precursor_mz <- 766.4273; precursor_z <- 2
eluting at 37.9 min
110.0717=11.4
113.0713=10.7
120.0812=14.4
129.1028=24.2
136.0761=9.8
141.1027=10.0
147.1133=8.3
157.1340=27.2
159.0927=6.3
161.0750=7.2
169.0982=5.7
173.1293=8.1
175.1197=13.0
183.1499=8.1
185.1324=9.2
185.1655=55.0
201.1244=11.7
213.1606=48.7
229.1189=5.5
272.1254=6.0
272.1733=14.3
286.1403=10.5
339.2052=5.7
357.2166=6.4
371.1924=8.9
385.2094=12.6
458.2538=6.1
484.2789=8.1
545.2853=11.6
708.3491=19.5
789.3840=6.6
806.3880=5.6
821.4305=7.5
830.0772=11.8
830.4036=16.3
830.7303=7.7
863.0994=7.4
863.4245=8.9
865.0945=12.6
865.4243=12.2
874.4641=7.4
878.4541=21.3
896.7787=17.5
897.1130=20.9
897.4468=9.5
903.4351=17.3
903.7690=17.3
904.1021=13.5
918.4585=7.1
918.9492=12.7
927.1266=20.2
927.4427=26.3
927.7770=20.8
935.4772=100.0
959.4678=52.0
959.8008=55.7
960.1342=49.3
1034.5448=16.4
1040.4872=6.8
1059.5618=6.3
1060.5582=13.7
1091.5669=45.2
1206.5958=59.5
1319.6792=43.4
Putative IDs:
  VIIDGVGGLYSWPR (0.90)
PTMs: none; Chemical formula: C72H110N18O19; Calculated mass: 1530.8195 Da; Error: +13.4 ppm; Matched intensity: 46%; Backbone bonds with an ion: 12 of 13; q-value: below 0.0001; From protein: Cardiolipin synthase (cls, Q72EZ4); Taxon: Nitratidesulfovibrio vulgaris; Observed mass: 1530.840 Da; Residues the ladder does not order: V1-I2
Labelled peaks: 136.08 Y immonium, 159.09 W immonium, 175.12 y1, 185.17 a2, 201.12 ID-CO internal, 213.16 b2, 229.12 ID internal, 272.13 DGV internal, 272.17 y2, 286.14 IDG internal, 385.21 IDGV internal, 458.25 y3, 545.29 y4, 708.35 y5, 821.43 y6, 878.45 y7, 918.46 y8-NH3, 935.48 y8, 1034.54 y9, 1091.57 y10, 1206.60 y11, 1319.68 y12

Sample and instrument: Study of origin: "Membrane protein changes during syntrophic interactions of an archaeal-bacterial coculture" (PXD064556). Species listed for the study: Nitratidesulfovibrio vulgaris str. Hildenborough and Methanococcus maripaludis S2. The sample: material: whole cells; medium: CCMA medium, anaerobic, 37 °C; time: stationary phase. Peptides were produced with trypsin as the protease. Note that the data were acquired on Orbitrap Exploris 480 with HCD fragmentation.